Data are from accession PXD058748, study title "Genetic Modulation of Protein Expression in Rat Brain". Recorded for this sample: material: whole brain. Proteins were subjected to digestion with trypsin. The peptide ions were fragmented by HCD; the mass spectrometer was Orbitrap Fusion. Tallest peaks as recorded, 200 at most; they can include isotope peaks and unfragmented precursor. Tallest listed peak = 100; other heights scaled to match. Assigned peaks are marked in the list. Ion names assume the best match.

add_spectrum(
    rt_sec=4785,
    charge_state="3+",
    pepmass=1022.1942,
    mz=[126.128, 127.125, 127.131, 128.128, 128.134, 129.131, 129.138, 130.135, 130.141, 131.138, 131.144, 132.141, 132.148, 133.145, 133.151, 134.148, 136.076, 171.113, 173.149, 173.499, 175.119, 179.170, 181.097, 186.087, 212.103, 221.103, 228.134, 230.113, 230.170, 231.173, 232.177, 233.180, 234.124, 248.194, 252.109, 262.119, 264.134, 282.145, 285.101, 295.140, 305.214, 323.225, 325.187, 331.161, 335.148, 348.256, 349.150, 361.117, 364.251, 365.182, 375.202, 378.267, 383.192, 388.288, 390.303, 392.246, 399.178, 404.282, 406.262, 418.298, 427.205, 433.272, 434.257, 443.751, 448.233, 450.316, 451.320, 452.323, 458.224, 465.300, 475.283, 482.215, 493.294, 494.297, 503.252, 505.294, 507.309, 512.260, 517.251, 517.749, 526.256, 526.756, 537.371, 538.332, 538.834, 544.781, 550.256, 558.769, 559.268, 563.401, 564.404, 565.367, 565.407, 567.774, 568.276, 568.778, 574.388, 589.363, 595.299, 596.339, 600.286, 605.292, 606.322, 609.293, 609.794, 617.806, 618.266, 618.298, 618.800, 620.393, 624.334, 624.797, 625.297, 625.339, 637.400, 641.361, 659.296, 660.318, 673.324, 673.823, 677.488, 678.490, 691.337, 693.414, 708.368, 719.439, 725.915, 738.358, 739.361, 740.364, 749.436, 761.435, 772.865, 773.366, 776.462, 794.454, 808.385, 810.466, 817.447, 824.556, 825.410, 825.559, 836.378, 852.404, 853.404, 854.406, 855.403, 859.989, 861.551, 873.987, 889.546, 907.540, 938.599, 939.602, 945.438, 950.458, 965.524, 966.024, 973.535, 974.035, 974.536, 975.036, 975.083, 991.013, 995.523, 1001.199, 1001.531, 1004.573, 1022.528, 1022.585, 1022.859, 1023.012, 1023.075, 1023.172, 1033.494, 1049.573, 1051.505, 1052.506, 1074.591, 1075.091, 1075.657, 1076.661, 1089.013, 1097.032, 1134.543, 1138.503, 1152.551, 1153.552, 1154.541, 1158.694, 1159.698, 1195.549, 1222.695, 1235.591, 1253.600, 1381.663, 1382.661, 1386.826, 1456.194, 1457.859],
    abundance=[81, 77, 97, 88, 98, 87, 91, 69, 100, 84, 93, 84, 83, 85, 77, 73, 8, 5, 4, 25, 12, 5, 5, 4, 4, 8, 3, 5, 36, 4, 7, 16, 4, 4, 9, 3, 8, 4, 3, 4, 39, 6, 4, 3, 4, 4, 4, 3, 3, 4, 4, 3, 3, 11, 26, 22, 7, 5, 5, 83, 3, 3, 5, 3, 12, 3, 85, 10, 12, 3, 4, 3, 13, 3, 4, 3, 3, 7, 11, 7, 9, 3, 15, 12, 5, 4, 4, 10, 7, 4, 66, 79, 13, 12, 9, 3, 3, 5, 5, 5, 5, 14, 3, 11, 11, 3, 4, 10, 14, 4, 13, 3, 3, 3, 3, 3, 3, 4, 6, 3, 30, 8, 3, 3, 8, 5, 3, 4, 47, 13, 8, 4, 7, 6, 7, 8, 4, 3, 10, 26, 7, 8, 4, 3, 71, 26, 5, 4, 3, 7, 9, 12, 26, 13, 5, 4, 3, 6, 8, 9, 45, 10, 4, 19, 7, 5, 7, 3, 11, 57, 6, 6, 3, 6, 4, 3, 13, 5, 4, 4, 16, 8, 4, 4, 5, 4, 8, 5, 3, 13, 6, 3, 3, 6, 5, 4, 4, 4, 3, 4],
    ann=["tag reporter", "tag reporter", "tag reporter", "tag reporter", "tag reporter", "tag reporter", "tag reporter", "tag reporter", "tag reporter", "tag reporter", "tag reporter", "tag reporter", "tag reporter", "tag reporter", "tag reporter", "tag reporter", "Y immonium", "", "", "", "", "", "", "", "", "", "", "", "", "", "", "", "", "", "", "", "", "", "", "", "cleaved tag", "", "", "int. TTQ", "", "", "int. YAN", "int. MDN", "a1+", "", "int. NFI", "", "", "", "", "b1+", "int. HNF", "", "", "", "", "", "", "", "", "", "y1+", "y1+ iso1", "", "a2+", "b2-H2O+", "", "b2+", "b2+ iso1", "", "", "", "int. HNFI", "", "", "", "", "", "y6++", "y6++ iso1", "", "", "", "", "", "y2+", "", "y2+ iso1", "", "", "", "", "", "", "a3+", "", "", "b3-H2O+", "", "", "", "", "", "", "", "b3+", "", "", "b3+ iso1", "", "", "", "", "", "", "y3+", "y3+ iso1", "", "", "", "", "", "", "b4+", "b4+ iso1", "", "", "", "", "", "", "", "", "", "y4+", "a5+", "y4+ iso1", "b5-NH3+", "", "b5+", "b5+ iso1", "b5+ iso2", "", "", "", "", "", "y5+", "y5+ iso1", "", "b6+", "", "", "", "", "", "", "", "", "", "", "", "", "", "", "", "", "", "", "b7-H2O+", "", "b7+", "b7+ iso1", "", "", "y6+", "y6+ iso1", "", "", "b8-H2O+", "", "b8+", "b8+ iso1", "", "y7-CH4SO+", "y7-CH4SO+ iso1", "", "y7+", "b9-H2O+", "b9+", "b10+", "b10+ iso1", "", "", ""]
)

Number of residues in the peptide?
The peptide has 21 residues.

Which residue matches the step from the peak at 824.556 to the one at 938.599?
Measured gap 114.043 versus residue mass 114.043: a match to asparagine (N).

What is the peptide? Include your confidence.
  [+304.2071]-STMDNPTTTQYANLM[+15.9949]HNFILK[+304.2071] (0.99)

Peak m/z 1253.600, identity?
m/z 1253.600 is due to b9+, that is, the first 9 residues (STMDNPTTT), charge 1+.

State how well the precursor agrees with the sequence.
From the calculated m/z, 1022.1958, an error of -1.5 ppm follows.

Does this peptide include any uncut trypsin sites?
No.